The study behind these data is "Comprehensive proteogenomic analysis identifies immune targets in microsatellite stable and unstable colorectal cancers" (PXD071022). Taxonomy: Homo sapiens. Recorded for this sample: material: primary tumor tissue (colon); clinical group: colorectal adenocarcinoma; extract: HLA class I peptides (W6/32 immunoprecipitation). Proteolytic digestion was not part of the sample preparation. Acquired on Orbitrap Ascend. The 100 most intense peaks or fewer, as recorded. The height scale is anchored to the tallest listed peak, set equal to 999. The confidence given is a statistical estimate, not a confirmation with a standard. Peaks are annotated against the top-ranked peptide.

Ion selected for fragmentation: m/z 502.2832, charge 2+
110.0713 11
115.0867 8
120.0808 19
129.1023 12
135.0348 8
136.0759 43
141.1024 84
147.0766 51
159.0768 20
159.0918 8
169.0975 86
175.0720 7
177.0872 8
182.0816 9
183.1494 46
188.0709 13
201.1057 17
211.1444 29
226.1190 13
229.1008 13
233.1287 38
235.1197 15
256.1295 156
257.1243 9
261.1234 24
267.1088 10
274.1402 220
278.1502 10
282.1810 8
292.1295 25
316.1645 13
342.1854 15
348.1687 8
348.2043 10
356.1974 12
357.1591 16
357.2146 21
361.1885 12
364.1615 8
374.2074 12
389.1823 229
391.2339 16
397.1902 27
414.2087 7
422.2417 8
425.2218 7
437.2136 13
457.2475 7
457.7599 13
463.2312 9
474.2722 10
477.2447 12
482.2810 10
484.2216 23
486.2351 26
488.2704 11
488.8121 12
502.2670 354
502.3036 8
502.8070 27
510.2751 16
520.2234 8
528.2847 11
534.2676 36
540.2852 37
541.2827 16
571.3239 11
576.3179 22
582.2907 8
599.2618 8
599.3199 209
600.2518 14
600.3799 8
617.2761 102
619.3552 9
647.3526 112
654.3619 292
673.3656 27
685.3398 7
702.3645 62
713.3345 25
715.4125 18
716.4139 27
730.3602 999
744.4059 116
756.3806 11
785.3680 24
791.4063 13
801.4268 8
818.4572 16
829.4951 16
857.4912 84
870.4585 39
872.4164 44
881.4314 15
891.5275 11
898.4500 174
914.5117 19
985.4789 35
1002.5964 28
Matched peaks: 110.0713 = immonium H; 147.0766 = y2; 183.1494 = a2; 211.1444 = b2; 348.2043 = b3; 357.2146 = y4; 457.7599 = b9++; 477.2447 = b4; 576.3179 = b5; 619.3552 = a6; 647.3526 = b6; 716.4139 = a7; 744.4059 = b7; 829.4951 = a8; 857.4912 = b8; 914.5117 = b9
Putative peptide: LPHEVAPLGA 90%
Mods: none
Molecular formula: C46H74N12O13
Calculated monoisotopic mass: 1002.5498 Da
Intensity explained: 13%
Cleavages seen: 8 of 9
Source protein: Class E basic helix-loop-helix protein 41 (BHLHE41, Q9C0J9)
Location: 434-443
Precursor neutral mass: 1002.552 Da
Order taken from the database: L1-P2